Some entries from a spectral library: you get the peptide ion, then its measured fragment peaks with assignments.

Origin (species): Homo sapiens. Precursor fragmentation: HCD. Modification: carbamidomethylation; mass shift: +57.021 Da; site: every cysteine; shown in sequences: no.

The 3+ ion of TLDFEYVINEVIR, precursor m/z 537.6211
<peaks>
MZ=120.081|INT=807 <imm F>
MZ=136.076|INT=2046 <imm Y>
MZ=175.119|INT=1854 <y1>
MZ=185.166|INT=416
MZ=187.145|INT=3032 <a2>
MZ=215.140|INT=854 <b2>
MZ=228.135|INT=447 <internal-IN>
MZ=235.108|INT=2076 <internal-DF-28>
MZ=244.093|INT=748 <internal-NE>
MZ=263.103|INT=1183 <internal-DF>
MZ=265.119|INT=418 <internal-EY-28>
MZ=271.177|INT=644 <y2-17>
MZ=277.119|INT=1039 <internal-FE>
MZ=288.204|INT=1345 <y2>
MZ=293.115|INT=334 <internal-EY>
MZ=330.167|INT=1088 <b3>
MZ=343.162|INT=543 <internal-NEV>
MZ=357.179|INT=365 <internal-INE>
MZ=387.272|INT=2300 <y3>
MZ=392.145|INT=1485 <internal-DFE>
MZ=440.183|INT=753 <internal-FEY>
MZ=498.304|INT=330 <y4-18>
MZ=516.316|INT=2206 <y4>
MZ=555.211|INT=724 <internal-DFEY>
MZ=588.264|INT=865 <b5-18>
MZ=606.278|INT=836 <b5>
MZ=613.331|INT=1527 <y5-17>
MZ=630.359|INT=9999 <y5>
MZ=632.376|INT=420
MZ=638.246|INT=485
MZ=641.326|INT=1061
MZ=724.322|INT=332
MZ=726.416|INT=1265 <y6-17>
MZ=743.442|INT=6020 <y6>
MZ=751.330|INT=1139 <b6-18>
MZ=769.343|INT=882 <b6>
MZ=842.513|INT=1117 <y7>
MZ=850.401|INT=345 <b7-18>
MZ=868.410|INT=407 <b7>
MZ=1005.576|INT=820 <y8>
</peaks>
Conf.: 99%

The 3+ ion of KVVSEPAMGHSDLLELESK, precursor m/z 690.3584
<peaks>
MZ=110.072|INT=1234 <imm H>
MZ=129.103|INT=9999 <y1-18>
MZ=130.087|INT=908 <y1-17>
MZ=147.113|INT=836 <y1>
MZ=169.098|INT=1094 <internal-PA>
MZ=183.150|INT=2438
MZ=210.161|INT=775 <b2-18>
MZ=211.145|INT=721 <b2-17>
MZ=216.135|INT=1100 <y2-18>
MZ=228.172|INT=751 <b2>
MZ=234.145|INT=3845 <y2>
MZ=243.133|INT=810 <internal-LE>
MZ=309.229|INT=722 <b3-18>
MZ=313.023|INT=798
MZ=327.239|INT=546 <b3>
MZ=345.178|INT=1529 <y3-18>
MZ=363.188|INT=777 <y3>
MZ=367.162|INT=539
MZ=476.272|INT=1968 <y4>
MZ=543.315|INT=864 <b5>
MZ=575.318|INT=601
MZ=585.803|INT=660 <y10^2>
MZ=605.317|INT=1142 <y5>
MZ=619.799|INT=633 <b12^2>
MZ=718.400|INT=746 <y6>
MZ=754.878|INT=1100 <y14-18^2>
MZ=763.880|INT=5229 <y14^2>
MZ=809.363|INT=575
MZ=819.398|INT=579 <y15-18^2>
MZ=831.479|INT=544 <y7>
MZ=871.915|INT=684 <y16^2>
MZ=921.450|INT=2157 <y17^2>
MZ=946.511|INT=953 <y8>
MZ=1033.543|INT=3130 <y9>
MZ=1051.496|INT=756
MZ=1170.604|INT=763 <y10>
MZ=1227.622|INT=1443 <y11>
MZ=1293.615|INT=644
MZ=1358.663|INT=781 <y12>
MZ=1526.736|INT=795
</peaks>
Conf.: 99%

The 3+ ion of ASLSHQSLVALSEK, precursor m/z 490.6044
<peaks>
MZ=110.072|INT=1450 <imm H>
MZ=129.102|INT=1595 <y1-18>
MZ=130.086|INT=874 <y1-17>
MZ=131.082|INT=2915 <a2>
MZ=147.113|INT=2112 <y1>
MZ=159.076|INT=2702 <b2>
MZ=173.129|INT=1247
MZ=200.139|INT=937
MZ=217.137|INT=2800
MZ=225.098|INT=2807 <internal-SH>
MZ=254.150|INT=989 <b3-18>
MZ=258.145|INT=1339 <y2-18>
MZ=276.155|INT=1405 <y2>
MZ=353.157|INT=904 <internal-SHQ>
MZ=363.187|INT=5937 <y3>
MZ=389.714|INT=961
MZ=398.719|INT=2153
MZ=476.272|INT=3750 <y4>
MZ=512.272|INT=834
MZ=535.264|INT=899
MZ=547.309|INT=9999 <y5>
MZ=553.273|INT=1471
MZ=556.309|INT=3994 <y10^2>
MZ=599.825|INT=3584 <y11^2>
MZ=646.377|INT=6630 <y6>
MZ=647.858|INT=837 <y12-17^2>
MZ=656.366|INT=3393 <y12^2>
MZ=693.329|INT=1832 <b7-18>
MZ=699.882|INT=3969 <y13^2>
MZ=711.341|INT=3110 <b7>
MZ=739.361|INT=3947
MZ=755.429|INT=985
MZ=759.462|INT=1095 <y7>
MZ=806.415|INT=2019 <b8-18>
MZ=824.425|INT=2281 <b8>
MZ=846.492|INT=3137 <y8>
MZ=852.452|INT=1226
MZ=923.494|INT=1042 <b9>
MZ=957.534|INT=884
MZ=974.550|INT=2956 <y9>
</peaks>
Conf.: 99%